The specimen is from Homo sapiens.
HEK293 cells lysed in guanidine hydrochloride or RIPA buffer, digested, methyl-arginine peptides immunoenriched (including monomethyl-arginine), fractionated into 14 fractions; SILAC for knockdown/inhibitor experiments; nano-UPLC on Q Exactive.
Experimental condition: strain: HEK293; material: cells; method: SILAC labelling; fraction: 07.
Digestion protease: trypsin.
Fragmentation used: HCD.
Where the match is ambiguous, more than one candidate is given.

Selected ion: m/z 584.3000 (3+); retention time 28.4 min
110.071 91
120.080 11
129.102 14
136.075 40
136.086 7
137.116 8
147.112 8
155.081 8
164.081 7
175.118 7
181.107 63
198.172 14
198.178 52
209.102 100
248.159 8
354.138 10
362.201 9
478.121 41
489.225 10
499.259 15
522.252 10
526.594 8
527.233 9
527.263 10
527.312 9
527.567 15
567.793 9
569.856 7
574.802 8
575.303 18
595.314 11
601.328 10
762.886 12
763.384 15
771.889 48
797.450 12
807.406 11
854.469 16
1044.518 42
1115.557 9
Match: HAPNGRPFFIDHNTK
Match probability: 90%
Modifications: none; Elemental formula: C79H115N25O21; Calculated mass: 1749.8699 Da; Explained intensity: 50%; Taxon: Homo sapiens; Neutral mass: 1749.878 Da
Annotation:
mz,ion
147.112,y1
248.159,y2
362.201,y3
499.259,y4
771.889,y13(2+)
807.406,y14(2+)
209.102,b2
129.102,y1-H2O
762.886,y13-H2O(2+)
181.107,a2
110.071,imm H
120.080,imm F
763.384,y13-H2O(2+)+i